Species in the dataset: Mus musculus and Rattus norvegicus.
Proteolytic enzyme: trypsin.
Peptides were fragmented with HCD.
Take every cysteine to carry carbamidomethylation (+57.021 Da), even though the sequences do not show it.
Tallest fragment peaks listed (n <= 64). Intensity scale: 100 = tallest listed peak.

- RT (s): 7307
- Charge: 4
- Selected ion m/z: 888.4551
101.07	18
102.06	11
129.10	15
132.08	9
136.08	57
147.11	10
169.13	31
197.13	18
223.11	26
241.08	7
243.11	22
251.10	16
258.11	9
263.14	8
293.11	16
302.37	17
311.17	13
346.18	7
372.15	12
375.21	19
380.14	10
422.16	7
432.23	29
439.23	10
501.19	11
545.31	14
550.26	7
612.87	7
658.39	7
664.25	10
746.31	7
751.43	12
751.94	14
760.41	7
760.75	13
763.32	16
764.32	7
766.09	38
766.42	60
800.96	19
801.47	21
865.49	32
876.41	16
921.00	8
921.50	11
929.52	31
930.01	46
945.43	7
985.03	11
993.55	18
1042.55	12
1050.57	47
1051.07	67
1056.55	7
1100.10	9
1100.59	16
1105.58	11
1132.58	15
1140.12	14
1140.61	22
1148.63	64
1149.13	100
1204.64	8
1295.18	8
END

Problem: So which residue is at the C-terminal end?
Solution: The residue is lysine (K).

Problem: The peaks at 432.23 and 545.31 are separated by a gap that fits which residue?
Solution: The two peaks differ by 113.08; this matches leucine or isoleucine (L/I), residue mass 113.08.

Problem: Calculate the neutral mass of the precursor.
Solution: It comes to 3549.791 Da, via (m/z − 1.00728) × 4.

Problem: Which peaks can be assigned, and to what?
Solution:
147.11  y1
375.21  y3
432.23  y4
545.31  y5
658.39  y6
612.87  y11++
751.43  y13++
800.96  y14++
865.49  y15++
993.55  y17++
1050.57  y18++
1100.10  y19++
1148.63  y20++
766.09  y20+++
243.11  b3
372.15  b4
501.19  b5
664.25  b6
763.32  b7
876.41  b8
129.10  y1-H2O
921.00  y16-NH3++
985.03  y17-NH3++
1140.12  y20-NH3++
1204.64  y21-NH3++
746.31  b7-NH3
945.43  b9-H2O
169.13  internal PV-CO
197.13  internal PV
223.11  internal SY-CO
251.10  internal SY
258.11  internal QE
263.14  internal YV
293.11  internal EY
311.17  internal PVN
380.14  internal SYE
422.16  internal EEY
439.23  internal PVNQ
101.07  Imm-Q
102.06  Imm-E
136.08  Imm-Y
751.94  y13++ 13C
764.32  b7 13C
766.42  y20+++ 13C
801.47  y14++ 13C
921.50  y16-NH3++ 13C
1051.07  y18++ 13C
1100.59  y19++ 13C
1140.61  y20-NH3++ 13C
1149.13  y20++ 13C

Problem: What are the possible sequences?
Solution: GGQEEYVLSYEPVNQQEVNYTRPVIILGPMK
How sure: near certain, 99%
Runners-up: none found

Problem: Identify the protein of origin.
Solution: Disks large homolog 1 (Dlg1, Q62696, Rattus norvegicus), residues 701 to 731; it is shared, with other genes numbering 1.

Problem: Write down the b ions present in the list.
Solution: b3, b4, b5, b6, b7 and b8.